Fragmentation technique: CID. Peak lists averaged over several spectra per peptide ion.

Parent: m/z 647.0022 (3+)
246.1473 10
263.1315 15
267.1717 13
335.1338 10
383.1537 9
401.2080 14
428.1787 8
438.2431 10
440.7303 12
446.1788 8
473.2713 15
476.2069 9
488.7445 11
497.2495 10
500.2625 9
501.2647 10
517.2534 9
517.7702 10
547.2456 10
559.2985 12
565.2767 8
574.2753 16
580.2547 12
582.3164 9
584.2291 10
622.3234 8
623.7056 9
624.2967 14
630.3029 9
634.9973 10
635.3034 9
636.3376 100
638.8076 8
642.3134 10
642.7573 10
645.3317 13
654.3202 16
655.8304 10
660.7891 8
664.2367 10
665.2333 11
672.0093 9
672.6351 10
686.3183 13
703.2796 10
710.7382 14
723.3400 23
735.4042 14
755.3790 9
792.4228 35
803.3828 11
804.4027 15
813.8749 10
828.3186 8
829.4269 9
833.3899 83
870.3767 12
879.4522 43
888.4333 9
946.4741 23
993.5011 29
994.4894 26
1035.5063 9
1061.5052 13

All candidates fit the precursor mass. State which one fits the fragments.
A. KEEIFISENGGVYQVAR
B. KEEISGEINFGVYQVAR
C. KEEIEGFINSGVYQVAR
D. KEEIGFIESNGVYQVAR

Result: C, KEEIEGFINSGVYQVAR.

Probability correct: 99%
Identified fragments: y5 636.3376, b7 833.3899, y8 879.4522, y7 792.4228, y9 993.5011, y9 13C 994.4894, b8 946.4741, b10 2+ 574.2753, int(VY) 263.1315, y4 473.2713, y6 735.4042, b6 686.3183, y9-NH3 2+ 488.7445, y2 246.1473, y9 2+ 497.2495, y12 2+ 655.8304, b4 500.2625, b10-H2O 2+ 565.2767